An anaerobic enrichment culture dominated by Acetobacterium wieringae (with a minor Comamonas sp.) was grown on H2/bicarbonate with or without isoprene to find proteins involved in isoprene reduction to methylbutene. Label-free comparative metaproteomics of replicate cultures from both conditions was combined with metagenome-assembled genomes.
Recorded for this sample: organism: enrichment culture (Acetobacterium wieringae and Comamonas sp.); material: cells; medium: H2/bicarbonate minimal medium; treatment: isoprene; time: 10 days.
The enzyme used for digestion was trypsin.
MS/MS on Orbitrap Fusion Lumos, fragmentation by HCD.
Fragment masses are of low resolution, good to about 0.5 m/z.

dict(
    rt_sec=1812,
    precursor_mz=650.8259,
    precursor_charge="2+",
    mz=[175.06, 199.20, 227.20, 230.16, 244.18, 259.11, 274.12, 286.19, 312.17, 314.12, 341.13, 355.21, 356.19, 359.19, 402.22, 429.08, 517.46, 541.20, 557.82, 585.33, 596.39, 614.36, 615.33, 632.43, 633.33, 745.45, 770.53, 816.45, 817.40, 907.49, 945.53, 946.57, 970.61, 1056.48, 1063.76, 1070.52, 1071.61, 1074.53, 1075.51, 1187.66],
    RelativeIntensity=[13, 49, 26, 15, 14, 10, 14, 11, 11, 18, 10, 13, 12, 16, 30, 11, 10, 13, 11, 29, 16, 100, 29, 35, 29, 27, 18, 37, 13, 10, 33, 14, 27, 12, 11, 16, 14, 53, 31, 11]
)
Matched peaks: 402.22 = y4+, 517.46 = y5+ +D, 614.36 = y6+ +P, 745.45 = y7+ +M, 816.45 = y8+ +A, 945.53 = y9+ +E, 1074.53 = y10+ +E, 1187.66 = y11+ +L, 227.20 = b2+ +LL, 230.16 = y2-H2O+, 596.39 = y6-H2O+, 1056.48 = y10-H2O+, 585.33 = y11-H2O++, 199.20 = a2+, 615.33 = y6+ M+1, 817.40 = y8+ M+1, 946.57 = y9+ M+1, 1075.51 = y10+ M+1
Best hit: LLEEAMPDGPTK, probability 99%
Elemental formula: C56H93N13O20S
Monoisotopic mass: 1299.6381 Da
Precursor error: -0.6 ppm
Share of listed intensity explained: 61%
Bond coverage: 8 of 11
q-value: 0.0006
Residues whose order the peaks leave open: G9-K12